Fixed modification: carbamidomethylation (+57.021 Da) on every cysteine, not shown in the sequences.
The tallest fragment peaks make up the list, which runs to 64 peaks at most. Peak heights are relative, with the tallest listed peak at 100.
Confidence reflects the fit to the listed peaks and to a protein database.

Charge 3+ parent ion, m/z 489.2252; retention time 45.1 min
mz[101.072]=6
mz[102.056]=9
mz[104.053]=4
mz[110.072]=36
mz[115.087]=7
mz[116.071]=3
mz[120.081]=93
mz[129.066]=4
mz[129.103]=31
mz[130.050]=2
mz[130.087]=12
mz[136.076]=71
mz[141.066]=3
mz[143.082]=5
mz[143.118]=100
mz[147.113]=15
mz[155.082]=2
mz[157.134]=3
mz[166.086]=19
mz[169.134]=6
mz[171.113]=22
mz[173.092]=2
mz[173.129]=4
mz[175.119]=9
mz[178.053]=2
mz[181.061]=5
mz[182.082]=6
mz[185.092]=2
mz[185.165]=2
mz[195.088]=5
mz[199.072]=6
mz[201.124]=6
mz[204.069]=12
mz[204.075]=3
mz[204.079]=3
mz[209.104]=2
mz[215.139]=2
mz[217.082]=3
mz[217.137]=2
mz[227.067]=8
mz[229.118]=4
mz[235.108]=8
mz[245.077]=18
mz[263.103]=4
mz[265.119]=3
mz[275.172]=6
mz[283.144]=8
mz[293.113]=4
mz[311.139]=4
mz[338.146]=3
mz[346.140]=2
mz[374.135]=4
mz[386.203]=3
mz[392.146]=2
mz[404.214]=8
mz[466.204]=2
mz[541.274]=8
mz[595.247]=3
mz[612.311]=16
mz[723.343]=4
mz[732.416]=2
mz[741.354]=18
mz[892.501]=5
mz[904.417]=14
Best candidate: AVEDFYEAHEGAK
Match confidence: 0.99
Lower-ranked matches: none close
Molecular formula: C65H92N16O23; Calculated monoisotopic mass: 1464.6521 Da; Error: +1.1 ppm; Bonds covered: 8 of 12; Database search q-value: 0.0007
Peak annotations:
mz[101.072]=6 = internal GA-CO
mz[102.056]=9 = imm(E)
mz[104.053]=4 = unknown
mz[110.072]=36 = imm(H)
mz[115.087]=7 = unknown
mz[116.071]=3 = unknown
mz[120.081]=93 = imm(F)
mz[129.066]=4 = internal GA
mz[129.103]=31 = y1-H2O
mz[130.050]=2 = unknown
mz[130.087]=12 = y1-NH3
mz[136.076]=71 = imm(Y)
mz[141.066]=3 = unknown
mz[143.082]=5 = unknown
mz[143.118]=100 = a2
mz[147.113]=15 = y1
mz[155.082]=2 = unknown
mz[157.134]=3 = unknown
mz[166.086]=19 = unknown
mz[169.134]=6 = unknown
mz[171.113]=22 = b2
mz[173.092]=2 = unknown
mz[173.129]=4 = unknown
mz[175.119]=9 = unknown
mz[178.053]=2 = unknown
mz[181.061]=5 = unknown
mz[182.082]=6 = unknown
mz[185.092]=2 = unknown
mz[185.165]=2 = unknown
mz[195.088]=5 = unknown
mz[199.072]=6 = unknown
mz[201.124]=6 = y2-NH3
mz[204.069]=12 = unknown
mz[204.075]=3 = unknown
mz[204.079]=3 = unknown
mz[209.104]=2 = internal AH
mz[215.139]=2 = unknown
mz[217.082]=3 = internal ED-CO
mz[217.137]=2 = unknown
mz[227.067]=8 = internal ED-H2O
mz[229.118]=4 = internal VE
mz[235.108]=8 = internal DF-CO
mz[245.077]=18 = internal ED
mz[263.103]=4 = internal DF
mz[265.119]=3 = internal YE-CO
mz[275.172]=6 = y3
mz[283.144]=8 = internal FY-CO
mz[293.113]=4 = internal YE
mz[311.139]=4 = internal FY
mz[338.146]=3 = internal EAH
mz[346.140]=2 = unknown
mz[374.135]=4 = internal EDF-H2O
mz[386.203]=3 = y4-H2O
mz[392.146]=2 = internal EDF
mz[404.214]=8 = y4
mz[466.204]=2 = unknown
mz[541.274]=8 = y5
mz[595.247]=3 = unknown
mz[612.311]=16 = y6
mz[723.343]=4 = y7-H2O
mz[732.416]=2 = unknown
mz[741.354]=18 = y7
mz[892.501]=5 = unknown
mz[904.417]=14 = y8

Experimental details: Proteolysis: trypsin. The instrument in this experiment was Q Exactive.